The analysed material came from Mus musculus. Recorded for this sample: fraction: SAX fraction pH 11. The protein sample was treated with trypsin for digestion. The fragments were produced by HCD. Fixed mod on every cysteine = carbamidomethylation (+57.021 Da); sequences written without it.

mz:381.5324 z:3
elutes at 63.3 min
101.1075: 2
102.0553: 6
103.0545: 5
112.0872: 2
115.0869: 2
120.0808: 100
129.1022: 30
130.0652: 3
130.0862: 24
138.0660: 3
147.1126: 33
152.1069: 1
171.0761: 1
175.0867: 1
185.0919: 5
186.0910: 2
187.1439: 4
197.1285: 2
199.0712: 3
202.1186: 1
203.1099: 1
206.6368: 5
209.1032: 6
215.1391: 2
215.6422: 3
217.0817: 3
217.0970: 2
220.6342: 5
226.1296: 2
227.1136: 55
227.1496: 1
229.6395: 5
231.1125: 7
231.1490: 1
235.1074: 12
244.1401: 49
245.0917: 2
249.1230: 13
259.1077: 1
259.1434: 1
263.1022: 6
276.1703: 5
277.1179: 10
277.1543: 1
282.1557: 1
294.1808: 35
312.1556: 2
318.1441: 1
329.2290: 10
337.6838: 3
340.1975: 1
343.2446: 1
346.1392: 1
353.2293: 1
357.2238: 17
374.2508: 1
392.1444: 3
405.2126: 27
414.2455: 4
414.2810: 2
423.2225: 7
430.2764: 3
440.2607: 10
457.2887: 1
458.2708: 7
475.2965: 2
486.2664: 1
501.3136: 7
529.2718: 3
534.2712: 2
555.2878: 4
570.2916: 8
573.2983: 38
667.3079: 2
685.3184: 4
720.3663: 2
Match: SRITDFEFK - high, 99%
Chemical formula: C52H79N13O16
Calculated mass: 1141.5768 Da
Explained intensity: 87%
Protein match: MOB kinase activator 2 (Mob2, Q8VI63)
Position in protein: 33-41
Taxon: Mus musculus
Residues the ladder does not order: S1-R2
Ion assignments: y1 147.1126 | y2 294.1808 | y3 423.2225 | y4 570.2916 | y5 685.3184 | b2 244.1401 | b3 357.2238 | b4 458.2708 | b4++ 229.6395 | b5 573.2983 | b6 720.3663 | y1-H2O 129.1022 | y1-NH3 130.0862 | y2-H2O 276.1703 | y2-NH3 277.1543 | y3-H2O 405.2126 | y3-H2O++ 203.1099 | y5-H2O 667.3079 | b2-H2O 226.1296 | b2-NH3 227.1136 | b3-NH3 340.1975 | b4-H2O 440.2607 | b4-H2O++ 220.6342 | b5-H2O 555.2878 | a3 329.2290 | a4 430.2764 | internal IT-CO 187.1439 | internal IT-H2O 197.1285 | internal TD-H2O 199.0712 | internal IT 215.1391 | internal TD 217.0817 | internal DF-CO 235.1074 | internal FE-CO 249.1230 | internal FE-H2O 259.1077 | internal DF 263.1022 | internal FE 277.1179 | internal DFE 392.1444 | internal RITD 486.2664 | imm K 101.1075 | imm E 102.0553 | imm R-NH3 112.0872 | imm F 120.0808